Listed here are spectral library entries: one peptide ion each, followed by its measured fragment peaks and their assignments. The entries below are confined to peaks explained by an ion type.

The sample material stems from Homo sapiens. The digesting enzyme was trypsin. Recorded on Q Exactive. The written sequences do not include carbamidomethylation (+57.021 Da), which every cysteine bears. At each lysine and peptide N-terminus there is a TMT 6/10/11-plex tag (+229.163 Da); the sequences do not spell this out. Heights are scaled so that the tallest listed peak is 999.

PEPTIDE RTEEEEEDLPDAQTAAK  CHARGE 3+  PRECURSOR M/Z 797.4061
185.09 116 internal-PD-CO
200.10 35 internal-AQ
213.09 354 internal-PD
230.17 668 whole tag
245.08 24 internal-ED
283.14 49 internal-AQT-H2O
284.12 176 internal-PDA
301.15 83 internal-AQT
308.68 46 b3++
373.21 36 b4++
376.27 440 y1
386.27 29 b1
412.18 53 internal-PDAQ
437.73 76 b5++
447.31 472 y2
470.29 31 b2-NH3
502.25 126 b6++
518.35 387 y3
566.77 127 b7++
599.33 65 b3-NH3
615.27 87 b8-H2O++
616.36 38 b3
619.40 381 y4
624.28 999 b8++
680.82 64 b9++
728.37 62 b4-NH3
730.43 74 y5-NH3
745.40 45 b4
747.45 93 y5
786.86 98 b11++
818.49 100 y6
846.45 25 a5
857.42 71 b5-NH3
874.44 56 b5
933.51 62 y7
975.49 37 a6
986.46 52 b6-NH3
1003.49 63 b6
1030.57 95 y8
1104.53 43 a7
1132.52 59 b7
1229.54 32 b8-H2O
1230.53 83 b8-NH3
1247.55 500 b8
1332.64 33 a9
1360.64 47 b9
1572.71 30 b11
1573.72 36 b11 M+1
Confidence: very high, 99%

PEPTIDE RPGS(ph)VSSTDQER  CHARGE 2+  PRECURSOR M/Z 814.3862
112.09 119 immonium R-NH3
157.11 22 y1-H2O
158.09 96 y1-NH3
175.12 423 y1
230.17 229 whole tag
258.11 28 internal-QE
304.16 41 y2
358.28 31 a1
386.27 360 b1
414.21 56 y3-H2O
415.19 56 y3-NH3
432.22 512 y3
523.32 31 b3-NH3
530.22 25 y4-NH3
547.25 39 y4
549.79 250 b9-H3PO4++
609.37 99 b4-H3PO4
613.82 42 b10-H3PO4++
648.29 22 y5
678.34 30 b11-H3PO4++
735.33 26 y6
765.40 999 parent-H3PO4++
822.36 66 y7
921.42 67 y8
983.54 21 b8-H3PO4
990.45 41 y9-H3PO4
1098.57 225 b9-H3PO4
1144.52 466 y11-H3PO4
1355.66 55 b11-H3PO4
Confidence: very high, 98%

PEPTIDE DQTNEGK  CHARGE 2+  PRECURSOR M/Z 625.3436
230.17 999 whole tag
345.20 518 b1
376.28 177 y1
433.30 316 y2
445.26 129 a2
473.25 222 b2
544.33 57 y3-H2O
546.31 74 a3
562.34 103 y3
574.30 134 b3
616.34 44 parent-H2O++
616.83 44 parent-NH3++
659.36 73 y4-NH3
660.35 75 a4
676.38 152 y4
688.35 170 b4
777.43 108 y5
789.39 113 a5
817.39 172 b5
874.41 118 b6
888.46 92 y6-NH3
905.48 132 y6
Confidence: very high, 99%